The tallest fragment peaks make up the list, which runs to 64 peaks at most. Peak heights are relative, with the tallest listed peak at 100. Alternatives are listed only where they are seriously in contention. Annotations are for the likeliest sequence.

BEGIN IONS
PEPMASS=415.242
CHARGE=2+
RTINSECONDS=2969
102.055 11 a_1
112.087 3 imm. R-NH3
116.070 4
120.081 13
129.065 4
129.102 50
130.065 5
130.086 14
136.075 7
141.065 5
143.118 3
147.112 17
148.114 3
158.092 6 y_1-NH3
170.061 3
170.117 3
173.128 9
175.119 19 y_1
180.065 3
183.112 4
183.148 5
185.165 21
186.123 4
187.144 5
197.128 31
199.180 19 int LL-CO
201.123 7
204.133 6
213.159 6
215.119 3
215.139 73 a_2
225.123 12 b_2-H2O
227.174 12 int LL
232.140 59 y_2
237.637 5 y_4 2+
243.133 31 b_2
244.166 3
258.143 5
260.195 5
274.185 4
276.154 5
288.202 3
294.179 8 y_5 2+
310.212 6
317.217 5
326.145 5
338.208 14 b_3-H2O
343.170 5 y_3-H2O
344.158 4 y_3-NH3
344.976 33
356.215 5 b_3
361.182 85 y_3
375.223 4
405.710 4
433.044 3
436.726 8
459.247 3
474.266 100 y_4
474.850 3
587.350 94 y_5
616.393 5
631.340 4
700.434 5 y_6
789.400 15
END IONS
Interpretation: ELLLEGR
How sure: 99%
Other possibilities: n/a
Modified residues: none
Chemical formula: C36H64N10O12
Theoretical neutral mass: 828.4705 Da
Matched intensity: 61%
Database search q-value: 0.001
Measured neutral mass: 828.469 Da

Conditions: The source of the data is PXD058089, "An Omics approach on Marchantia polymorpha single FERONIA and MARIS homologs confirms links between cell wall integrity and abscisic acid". Organism(s): Marchantia polymorpha. Proteins were subjected to digestion with trypsin. Acquisition: HCD on Q Exactive Plus.